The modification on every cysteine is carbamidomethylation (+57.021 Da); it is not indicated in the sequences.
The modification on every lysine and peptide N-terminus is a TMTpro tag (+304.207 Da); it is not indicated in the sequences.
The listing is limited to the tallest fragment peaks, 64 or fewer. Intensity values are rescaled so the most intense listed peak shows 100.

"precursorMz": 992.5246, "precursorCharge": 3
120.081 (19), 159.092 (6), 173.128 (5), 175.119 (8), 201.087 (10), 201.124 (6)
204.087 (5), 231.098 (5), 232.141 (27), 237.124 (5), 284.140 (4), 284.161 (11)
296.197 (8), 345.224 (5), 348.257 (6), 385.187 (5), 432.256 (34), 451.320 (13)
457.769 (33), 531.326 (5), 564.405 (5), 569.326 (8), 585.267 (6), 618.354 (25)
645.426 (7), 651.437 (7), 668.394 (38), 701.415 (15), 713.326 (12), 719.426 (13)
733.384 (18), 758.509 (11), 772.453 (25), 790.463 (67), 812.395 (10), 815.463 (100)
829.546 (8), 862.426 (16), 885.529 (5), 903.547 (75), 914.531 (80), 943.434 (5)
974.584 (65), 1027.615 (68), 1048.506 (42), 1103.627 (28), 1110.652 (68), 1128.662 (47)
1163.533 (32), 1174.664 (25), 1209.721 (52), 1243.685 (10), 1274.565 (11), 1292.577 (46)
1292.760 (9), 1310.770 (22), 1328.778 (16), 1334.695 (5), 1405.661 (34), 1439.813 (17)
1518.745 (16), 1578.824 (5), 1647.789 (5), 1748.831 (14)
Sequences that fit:
  TYVFVLTVTELLEDWEDSVSIGR: secure
Modifications: only the fixed ones
Molecular formula: C130[13C]7H212N28[15N]2O43
Calculated mass: 2974.5500 Da
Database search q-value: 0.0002
Protein's organism: Rattus norvegicus
Neutral mass: 2974.552 Da
Residues the ladder does not order: T1-Y2
Peaks accounted for: 815.463 (b4+), 914.531 (b5+), 1110.652 (b7-H2O+), 1027.615 (b6+), 1209.721 (b8-H2O+), 1128.662 (b7+), 1292.577 (y11+), 1048.506 (y9+), 668.394 (b3+), 432.256 (y4+), 1405.661 (y12+), 1163.533 (y10+), 232.141 (y2+), 618.354 (y6+), 1310.770 (b9-H2O+), 120.081 (Imm-F), 733.384 (y7+), 1439.813 (b10-H2O+), 862.426 (y8+), 1328.778 (b9+), 1518.745 (y13+), 1748.831 (y15+), 1274.565 (y11-H2O+), 569.326 (b2+), 175.119 (y1+), 159.092 (Imm-W), 201.124 (int TV), 173.128 (int TV-CO), 345.224 (y3+), 1647.789 (y14+), 231.098 (int TE), 531.326 (y5+)

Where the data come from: Organism: Rattus norvegicus. Sample conditions: material: hippocampus; time: young adult (8 weeks old at start); tmt mix: ethanol gavage and water gavage rats; fraction: 10. Enzyme: trypsin. Instrument for these spectra: Q Exactive HF.